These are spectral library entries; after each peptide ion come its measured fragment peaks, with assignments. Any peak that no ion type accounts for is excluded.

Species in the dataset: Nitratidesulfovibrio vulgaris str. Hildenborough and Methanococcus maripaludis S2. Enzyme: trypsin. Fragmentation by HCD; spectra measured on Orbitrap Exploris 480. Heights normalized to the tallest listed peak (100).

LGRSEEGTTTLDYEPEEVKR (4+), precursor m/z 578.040
<pre>
- Mz: 102.056, intensity: 15, annotation: Imm-E
- Mz: 136.076, intensity: 25, annotation: Imm-Y
- Mz: 159.077, intensity: 12, annotation: int(GT)
- Mz: 175.122, intensity: 11, annotation: y1
- Mz: 187.072, intensity: 13, annotation: int(EG)
- Mz: 187.145, intensity: 18, annotation: int(TL-CO)
- Mz: 215.140, intensity: 8, annotation: int(TL)
- Mz: 229.120, intensity: 7, annotation: int(LD)
- Mz: 251.104, intensity: 20, annotation: int(DY-CO)
- Mz: 279.098, intensity: 12, annotation: int(DY)
- Mz: 330.169, intensity: 8, annotation: int(TLD)
- Mz: 379.216, intensity: 52, annotation: y6^2
- Mz: 406.699, intensity: 7, annotation: b8-H2O^2
- Mz: 434.731, intensity: 14, annotation: y7-H2O^2
- Mz: 457.223, intensity: 16, annotation: b9-H2O^2
- Mz: 507.749, intensity: 14, annotation: b10-H2O^2
- Mz: 525.270, intensity: 11, annotation: y8^2
- Mz: 531.329, intensity: 13, annotation: y4
- Mz: 582.783, intensity: 31, annotation: y9^2
- Mz: 639.323, intensity: 19, annotation: y10^2
- Mz: 660.372, intensity: 9, annotation: y5
- Mz: 672.333, intensity: 14, annotation: b6
- Mz: 689.847, intensity: 12, annotation: y11^2
- Mz: 729.357, intensity: 21, annotation: b7
- Mz: 757.424, intensity: 100, annotation: y6
- Mz: 812.393, intensity: 10, annotation: b8-H2O
- Mz: 830.404, intensity: 17, annotation: b8
- Mz: 886.468, intensity: 17, annotation: y7
- Mz: 1032.496, intensity: 7, annotation: b10
- Mz: 1049.535, intensity: 11, annotation: y8
- Mz: 1164.554, intensity: 14, annotation: y9
</pre>
Conf.: 99%